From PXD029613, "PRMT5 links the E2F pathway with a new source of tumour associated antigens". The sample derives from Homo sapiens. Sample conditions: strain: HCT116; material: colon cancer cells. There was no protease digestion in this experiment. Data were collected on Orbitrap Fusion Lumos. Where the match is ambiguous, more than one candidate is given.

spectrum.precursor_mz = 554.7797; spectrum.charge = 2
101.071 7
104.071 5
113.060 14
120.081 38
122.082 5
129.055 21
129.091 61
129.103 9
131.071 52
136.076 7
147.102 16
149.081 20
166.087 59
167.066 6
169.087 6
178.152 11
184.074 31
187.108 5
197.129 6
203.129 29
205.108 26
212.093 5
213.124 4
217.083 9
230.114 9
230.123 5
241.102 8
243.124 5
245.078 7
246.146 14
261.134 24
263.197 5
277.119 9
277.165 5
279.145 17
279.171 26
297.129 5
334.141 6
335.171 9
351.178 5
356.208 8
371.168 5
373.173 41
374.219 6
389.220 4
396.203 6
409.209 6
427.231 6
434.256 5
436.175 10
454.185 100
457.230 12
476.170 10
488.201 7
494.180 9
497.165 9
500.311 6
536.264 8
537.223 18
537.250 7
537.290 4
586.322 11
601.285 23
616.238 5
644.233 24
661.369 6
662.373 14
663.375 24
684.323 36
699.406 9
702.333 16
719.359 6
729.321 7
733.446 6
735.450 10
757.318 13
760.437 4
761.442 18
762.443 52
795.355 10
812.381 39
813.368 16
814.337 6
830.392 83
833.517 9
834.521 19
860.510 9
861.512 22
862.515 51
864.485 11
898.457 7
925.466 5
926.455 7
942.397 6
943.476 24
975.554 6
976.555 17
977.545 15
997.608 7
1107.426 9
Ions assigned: 166.087: y1 +F; 279.171: y2 +L; 864.485: y7; 245.078: b2 +DE; 373.173: b3 +K; 488.201: b4 +D; 601.285: b5 +L; 702.333: b6 +T; 830.392: b7 +Q; 943.476: b8 +L; 389.220: y3-H2O; 719.359: y6-NH3; 684.323: b6-H2O; 812.381: b7-H2O; 813.368: b7-NH3; 925.466: b8-H2O; 926.455: b8-NH3; 217.083: a2; 101.071: imm(Q); 120.081: imm(F)
Suggested sequence: DEKDLTQLF (prob. 99%)
Molecular formula: C49H77N11O18 | Calculated monoisotopic mass: 1107.5448 Da | Matched intensity: 30% | Source protein: Dipeptidyl peptidase 2 (DPP7, Q9UHL4) | Protein positions: 251-259 | Protein's organism: Homo sapiens | Neutral mass: 1107.545 Da | Residues the ladder does not order: D1-E2